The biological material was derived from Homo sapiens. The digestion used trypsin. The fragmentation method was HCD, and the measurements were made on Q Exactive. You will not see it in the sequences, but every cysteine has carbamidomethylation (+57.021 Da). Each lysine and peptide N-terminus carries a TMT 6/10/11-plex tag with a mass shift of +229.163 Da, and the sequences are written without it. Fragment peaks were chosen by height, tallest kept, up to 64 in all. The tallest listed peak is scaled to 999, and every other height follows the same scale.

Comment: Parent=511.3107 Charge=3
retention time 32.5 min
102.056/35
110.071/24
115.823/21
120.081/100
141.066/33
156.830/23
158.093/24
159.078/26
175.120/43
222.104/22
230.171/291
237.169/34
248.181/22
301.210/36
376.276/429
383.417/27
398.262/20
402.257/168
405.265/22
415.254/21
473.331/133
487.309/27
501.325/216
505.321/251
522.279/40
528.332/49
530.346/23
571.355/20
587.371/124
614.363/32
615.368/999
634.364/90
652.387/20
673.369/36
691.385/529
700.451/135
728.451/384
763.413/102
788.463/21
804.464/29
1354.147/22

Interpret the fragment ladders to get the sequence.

Precursor (3+) at m/z 511.3107: neutral mass 1530.910 Da.

y series | from C-terminus | start H2O + H+ (19.018):
y1 376.276: +357.258 = K(+229.16)
y2 505.321: +129.045 = E
y3 634.364: +129.043 = E
y4 691.385: +57.021 = G
y5 804.464: +113.079 = L/I
Whole peptide (MH+) minus the last y ion: 727.45 = a stretch that the mass alone does not identify

The b ladder begins at 1.007 (a proton) and is read from the N-terminus:
b1 301.210: +300.203 = A with the terminal +229.16
b2 402.257: +101.047 = T
b3 501.325: +99.068 = V
b4 615.368: +114.043 = N
b5 728.451: +113.083 = L/I

The assignment is ATVNLLGEEK, and calculation gives its mass as 1530.902 Da. The masses do not tell L from I, so that choice is not read from the ladders.

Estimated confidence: 0.99
Matched peaks: immonium E = 102.06, whole tag = 230.17, b1 = 301.21, y1 = 376.28, b2 = 402.26, a3 = 473.33, y2-H2O = 487.31, b3 = 501.33, y2 = 505.32, a4 = 587.37, b4 = 615.37, y3 = 634.36, y4-H2O = 673.37, y4 = 691.39, b5 = 728.45, y5 = 804.46